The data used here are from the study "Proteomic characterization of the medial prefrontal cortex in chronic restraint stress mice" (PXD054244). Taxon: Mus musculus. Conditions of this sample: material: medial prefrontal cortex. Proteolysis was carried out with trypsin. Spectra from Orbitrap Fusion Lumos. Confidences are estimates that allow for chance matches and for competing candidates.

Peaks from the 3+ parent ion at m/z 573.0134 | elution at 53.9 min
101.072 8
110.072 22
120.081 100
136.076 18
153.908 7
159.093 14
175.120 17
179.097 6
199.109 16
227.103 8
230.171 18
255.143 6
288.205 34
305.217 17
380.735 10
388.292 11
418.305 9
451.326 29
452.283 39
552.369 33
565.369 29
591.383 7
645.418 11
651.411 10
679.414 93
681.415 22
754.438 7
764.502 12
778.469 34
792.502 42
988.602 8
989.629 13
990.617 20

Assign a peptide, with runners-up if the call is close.
(+304.21)-FINLFPETK(+304.21)
How sure: near certain

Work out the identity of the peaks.
imm F (120.081), b3 (679.414), b4 (792.502), b1 (452.283), y4 (778.469), y2 (552.369), y1 (451.326), b2 (565.369), y3 (681.415), cleaved tag (305.217), internal PE-CO (199.109), a4 (764.502), y4-H2O(2+) (380.735), a3 (651.411), internal PE (227.103)

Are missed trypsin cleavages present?
Missed sites: 0.

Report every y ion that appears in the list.
y1, y2, y3 and y4.

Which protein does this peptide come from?
AP-2 complex subunit alpha-1 (Ap2a1, P17426), residues 548 to 556.